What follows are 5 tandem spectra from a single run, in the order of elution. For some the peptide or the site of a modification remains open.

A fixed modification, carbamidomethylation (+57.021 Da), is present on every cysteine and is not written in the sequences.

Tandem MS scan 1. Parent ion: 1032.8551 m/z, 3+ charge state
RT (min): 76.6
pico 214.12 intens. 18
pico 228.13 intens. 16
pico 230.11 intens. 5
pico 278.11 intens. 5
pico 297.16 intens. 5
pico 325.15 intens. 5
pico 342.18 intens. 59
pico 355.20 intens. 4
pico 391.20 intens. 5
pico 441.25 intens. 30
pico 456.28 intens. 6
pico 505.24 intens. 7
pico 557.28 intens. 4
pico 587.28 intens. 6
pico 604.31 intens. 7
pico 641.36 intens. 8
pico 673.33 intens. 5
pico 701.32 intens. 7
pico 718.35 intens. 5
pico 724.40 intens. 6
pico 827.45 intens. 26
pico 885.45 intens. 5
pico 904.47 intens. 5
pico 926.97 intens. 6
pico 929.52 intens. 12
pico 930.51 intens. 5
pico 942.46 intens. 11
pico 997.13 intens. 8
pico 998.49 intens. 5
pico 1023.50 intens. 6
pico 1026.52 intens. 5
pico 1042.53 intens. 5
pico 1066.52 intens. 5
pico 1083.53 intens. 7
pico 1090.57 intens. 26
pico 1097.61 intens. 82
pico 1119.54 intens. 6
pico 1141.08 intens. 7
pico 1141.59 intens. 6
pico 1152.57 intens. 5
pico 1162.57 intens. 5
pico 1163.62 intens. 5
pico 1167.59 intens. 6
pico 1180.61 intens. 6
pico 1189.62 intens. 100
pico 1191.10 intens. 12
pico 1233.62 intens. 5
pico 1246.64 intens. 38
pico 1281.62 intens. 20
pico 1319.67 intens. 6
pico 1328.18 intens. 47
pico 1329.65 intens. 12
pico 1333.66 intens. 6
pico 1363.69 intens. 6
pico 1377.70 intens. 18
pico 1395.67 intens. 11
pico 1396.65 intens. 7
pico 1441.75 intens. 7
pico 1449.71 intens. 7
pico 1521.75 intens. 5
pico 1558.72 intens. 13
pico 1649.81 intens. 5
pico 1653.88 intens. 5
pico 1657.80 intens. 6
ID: NVQVYNPTPNSLDVRWDPAPGPVLQYR as its M+1 isotope, probability 0.90
What each peak is: 214.12 is b2 | 228.13 is int. VQ | 278.11 is int. YN | 325.15 is b3-NH3 | 342.18 is b3 | 391.20 is int. QVY | 441.25 is b4 | 505.24 is int. QVYN | 557.28 is int. DVRW | 587.28 is b5-NH3 | 604.31 is b5 | 701.32 is b6-NH3 | 718.35 is b6 | 827.45 is y14^2 | 929.52 is y8 | 1026.52 is parent-H2O^3 | 1090.57 is y19^2 | 1097.61 is y10 | 1141.08 is y20^2 | 1152.57 is b21-NH3^2 | 1180.61 is y21-H2O^2 | 1189.62 is y21^2 | 1246.64 is y22^2 | 1319.67 is y23-NH3^2 | 1328.18 is y23^2 | 1377.70 is y24^2 | 1441.75 is y25^2 | 1653.88 is y14

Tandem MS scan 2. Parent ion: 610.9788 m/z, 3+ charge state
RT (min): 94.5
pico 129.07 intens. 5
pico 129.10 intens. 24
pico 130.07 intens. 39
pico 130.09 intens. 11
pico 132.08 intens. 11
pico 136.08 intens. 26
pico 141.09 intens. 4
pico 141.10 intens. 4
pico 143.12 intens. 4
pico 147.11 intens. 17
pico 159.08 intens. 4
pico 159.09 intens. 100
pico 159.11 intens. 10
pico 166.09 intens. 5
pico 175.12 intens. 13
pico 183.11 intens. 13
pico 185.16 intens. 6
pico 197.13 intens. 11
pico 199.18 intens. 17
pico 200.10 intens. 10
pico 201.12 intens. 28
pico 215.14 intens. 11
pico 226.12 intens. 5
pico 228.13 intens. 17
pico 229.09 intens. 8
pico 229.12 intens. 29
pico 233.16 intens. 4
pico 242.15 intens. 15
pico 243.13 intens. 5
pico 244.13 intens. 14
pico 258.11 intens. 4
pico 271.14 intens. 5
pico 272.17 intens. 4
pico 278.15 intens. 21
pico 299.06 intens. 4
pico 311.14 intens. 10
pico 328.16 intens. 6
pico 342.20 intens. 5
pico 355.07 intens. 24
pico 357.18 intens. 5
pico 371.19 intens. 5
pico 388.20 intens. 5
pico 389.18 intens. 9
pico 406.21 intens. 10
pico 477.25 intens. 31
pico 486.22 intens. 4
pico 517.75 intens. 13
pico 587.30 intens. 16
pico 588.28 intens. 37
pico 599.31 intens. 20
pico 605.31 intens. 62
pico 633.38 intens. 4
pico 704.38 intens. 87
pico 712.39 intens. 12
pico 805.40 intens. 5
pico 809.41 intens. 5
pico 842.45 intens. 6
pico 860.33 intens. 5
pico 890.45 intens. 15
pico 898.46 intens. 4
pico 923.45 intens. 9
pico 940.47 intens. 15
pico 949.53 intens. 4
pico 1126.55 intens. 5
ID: LDLQEINNWVQAQMK as its M+1 isotope, probability 0.90
What each peak is: 129.10 is y1-H2O | 130.09 is y1-NH3 | 147.11 is y1 | 159.09 is imm W | 200.10 is int. QA | 201.12 is a2 | 215.14 is int. EI-CO | 228.13 is int. IN | 229.09 is int. NN | 229.12 is b2 | 242.15 is int. LQ | 243.13 is int. EI | 258.11 is int. QE | 278.15 is y2 | 328.16 is int. QAQ | 342.20 is b3 | 357.18 is int. DLQ | 371.19 is int. LQE | 388.20 is y3-H2O | 389.18 is y3-NH3 | 406.21 is y3 | 477.25 is y4 | 486.22 is int. DLQE | 588.28 is y5-NH3 | 599.31 is b5 | 605.31 is y5 | 704.38 is y6 | 712.39 is b6 | 809.41 is b7-NH3 | 890.45 is y7 | 923.45 is b8-NH3 | 940.47 is b8 | 1126.55 is b9

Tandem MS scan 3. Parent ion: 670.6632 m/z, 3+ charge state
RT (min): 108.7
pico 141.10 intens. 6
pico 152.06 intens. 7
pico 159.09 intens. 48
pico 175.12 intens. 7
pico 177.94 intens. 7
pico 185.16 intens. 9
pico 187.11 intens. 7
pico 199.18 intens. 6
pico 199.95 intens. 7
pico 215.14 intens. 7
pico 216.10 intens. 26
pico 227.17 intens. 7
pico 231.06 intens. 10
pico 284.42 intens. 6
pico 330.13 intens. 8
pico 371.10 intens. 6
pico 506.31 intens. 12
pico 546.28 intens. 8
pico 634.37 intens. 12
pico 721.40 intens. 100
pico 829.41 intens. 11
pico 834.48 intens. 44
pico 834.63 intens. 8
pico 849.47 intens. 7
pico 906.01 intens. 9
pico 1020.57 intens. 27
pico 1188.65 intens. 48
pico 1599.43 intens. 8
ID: DDVESQFPAWISQFLAR as its M+1 isotope, probability 0.90
What each peak is: 159.09 is imm W | 175.12 is y1 | 216.10 is int. SQ | 231.06 is b2 | 330.13 is b3 | 506.31 is y4 | 634.37 is y5 | 721.40 is y6 | 834.48 is y7 | 1020.57 is y8 | 1188.65 is y10

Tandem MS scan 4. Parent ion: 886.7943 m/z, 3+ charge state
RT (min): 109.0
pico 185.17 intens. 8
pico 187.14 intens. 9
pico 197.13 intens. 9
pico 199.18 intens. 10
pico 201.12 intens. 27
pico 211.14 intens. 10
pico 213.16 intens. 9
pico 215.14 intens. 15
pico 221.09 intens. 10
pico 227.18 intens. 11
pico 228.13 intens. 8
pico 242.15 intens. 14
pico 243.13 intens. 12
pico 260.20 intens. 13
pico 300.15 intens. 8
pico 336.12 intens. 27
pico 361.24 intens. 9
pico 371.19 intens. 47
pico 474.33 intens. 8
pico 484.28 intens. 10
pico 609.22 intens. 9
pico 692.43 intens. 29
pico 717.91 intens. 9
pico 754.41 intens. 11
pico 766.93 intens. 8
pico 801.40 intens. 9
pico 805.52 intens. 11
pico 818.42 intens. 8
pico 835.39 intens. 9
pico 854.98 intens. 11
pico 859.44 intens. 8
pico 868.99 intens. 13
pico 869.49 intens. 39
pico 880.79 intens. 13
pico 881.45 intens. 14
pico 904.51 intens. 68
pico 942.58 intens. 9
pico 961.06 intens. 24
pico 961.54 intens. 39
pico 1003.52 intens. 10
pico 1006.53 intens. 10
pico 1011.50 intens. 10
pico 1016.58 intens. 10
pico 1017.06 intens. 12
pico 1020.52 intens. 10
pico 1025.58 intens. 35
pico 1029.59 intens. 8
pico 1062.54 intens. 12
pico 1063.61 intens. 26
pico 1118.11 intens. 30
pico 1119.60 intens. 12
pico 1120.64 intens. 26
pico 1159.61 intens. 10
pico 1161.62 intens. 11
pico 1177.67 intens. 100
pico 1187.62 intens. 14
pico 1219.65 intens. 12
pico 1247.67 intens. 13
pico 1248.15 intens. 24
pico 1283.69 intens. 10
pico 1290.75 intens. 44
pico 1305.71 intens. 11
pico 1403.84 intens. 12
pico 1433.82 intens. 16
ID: YGDSGEQIAGFVKEFSHIAFLTIK as its M+1 isotope, probability 0.90
What each peak is: 221.09 is b2 | 242.15 is int. IAG | 260.20 is y2 | 336.12 is b3 | 361.24 is y3 | 371.19 is int. EQI | 474.33 is y4 | 609.22 is b6 | 692.43 is y6 | 805.52 is y7 | 868.99 is y15^2 | 869.49 is y15^2 M+1 | 880.79 is parent-NH3^3 | 904.51 is y16^2 | 942.58 is y8 | 961.06 is y17^2 | 1016.58 is y18-NH3^2 | 1118.11 is y20^2 | 1161.62 is y21^2 | 1247.67 is y23^2 | 1305.71 is y11 | 1433.82 is y12

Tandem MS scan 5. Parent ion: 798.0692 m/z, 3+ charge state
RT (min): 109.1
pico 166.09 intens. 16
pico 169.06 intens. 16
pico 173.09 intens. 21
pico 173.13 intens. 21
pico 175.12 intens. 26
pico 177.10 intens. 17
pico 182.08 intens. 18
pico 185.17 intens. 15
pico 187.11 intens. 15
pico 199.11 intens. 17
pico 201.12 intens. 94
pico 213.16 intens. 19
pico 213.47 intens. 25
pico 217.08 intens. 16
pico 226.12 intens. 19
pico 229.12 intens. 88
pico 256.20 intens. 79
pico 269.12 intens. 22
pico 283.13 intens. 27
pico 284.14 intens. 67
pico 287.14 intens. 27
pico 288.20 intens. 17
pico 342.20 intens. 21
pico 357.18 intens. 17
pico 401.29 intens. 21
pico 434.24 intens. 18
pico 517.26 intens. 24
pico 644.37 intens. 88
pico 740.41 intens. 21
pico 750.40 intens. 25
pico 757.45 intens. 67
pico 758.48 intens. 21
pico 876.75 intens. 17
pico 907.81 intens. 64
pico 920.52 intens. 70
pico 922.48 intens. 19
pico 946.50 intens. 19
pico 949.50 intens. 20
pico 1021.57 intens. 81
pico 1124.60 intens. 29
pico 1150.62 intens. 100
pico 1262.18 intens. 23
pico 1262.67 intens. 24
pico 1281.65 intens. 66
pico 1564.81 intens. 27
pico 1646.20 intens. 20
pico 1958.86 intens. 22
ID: GQTLLEGQPWMETYLQDILR as its M+1 isotope, probability 0.75 or GQTLLEGQ[Deamidated]PWMETYLQDILR, probability 0.10
The 1 Da shift has two readings: isotope or deamidation.
What each peak is, taking the likeliest candidate: 169.06 is b2-NH3 | 175.12 is y1 | 269.12 is b3-H2O | 287.14 is b3 | 288.20 is y2 | 342.20 is int. DIL | 357.18 is int. LQD | 401.29 is y3 | 644.37 is y5 | 757.45 is y6 | 920.52 is y7 | 1021.57 is y8 | 1150.62 is y9 | 1281.65 is y10 | 1564.81 is y12

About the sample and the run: Source species: Homo sapiens. Recorded for this sample: material: lung tissue; clinical group: lung adenocarcinoma tumor; method: nanoLC-MS/MS, Q Exactive Plus, data-dependent, label-free. Digested with trypsin. Ion dissociation was performed by HCD.